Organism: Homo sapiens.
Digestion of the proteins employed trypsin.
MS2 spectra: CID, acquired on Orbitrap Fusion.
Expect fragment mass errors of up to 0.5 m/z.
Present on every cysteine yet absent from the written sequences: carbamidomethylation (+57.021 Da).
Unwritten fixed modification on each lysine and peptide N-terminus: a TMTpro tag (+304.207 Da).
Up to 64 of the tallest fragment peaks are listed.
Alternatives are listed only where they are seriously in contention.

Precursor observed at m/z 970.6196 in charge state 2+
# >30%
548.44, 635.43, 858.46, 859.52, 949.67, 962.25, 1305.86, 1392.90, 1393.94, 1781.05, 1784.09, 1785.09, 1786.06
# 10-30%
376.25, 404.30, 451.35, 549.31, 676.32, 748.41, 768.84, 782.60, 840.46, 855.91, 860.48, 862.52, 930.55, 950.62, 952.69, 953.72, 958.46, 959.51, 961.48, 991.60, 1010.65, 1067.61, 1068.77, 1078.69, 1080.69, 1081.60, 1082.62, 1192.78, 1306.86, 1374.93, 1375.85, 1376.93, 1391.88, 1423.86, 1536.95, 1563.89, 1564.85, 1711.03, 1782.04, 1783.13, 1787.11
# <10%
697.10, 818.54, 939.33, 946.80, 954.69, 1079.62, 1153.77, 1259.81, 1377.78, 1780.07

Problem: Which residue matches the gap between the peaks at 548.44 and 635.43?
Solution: The spacing comes out at 86.99. That corresponds to serine (S), residue mass 87.03.

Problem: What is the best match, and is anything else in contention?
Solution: VIKENLSPK
Estimated confidence: confident, 99%

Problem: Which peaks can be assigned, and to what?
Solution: a1 = 376.25, b1 = 404.30, y1 = 451.35, y2 = 548.44, y2 iso1 = 549.31, y3 = 635.43, b7(2+) = 697.10, y4 = 748.41, y5 = 862.52, b3 = 949.67, b3 iso1 = 950.62, p-18(2+) = 961.48, y6 = 991.60, b4 = 1078.69, b4 iso1 = 1079.62, b5 = 1192.78, b6 = 1305.86, b6 iso1 = 1306.86, b7-18 = 1374.93, b7 = 1392.90, b7 iso1 = 1393.94, y7 = 1423.86, y8 = 1536.95

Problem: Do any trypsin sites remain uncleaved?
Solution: Missed after K3; count 1.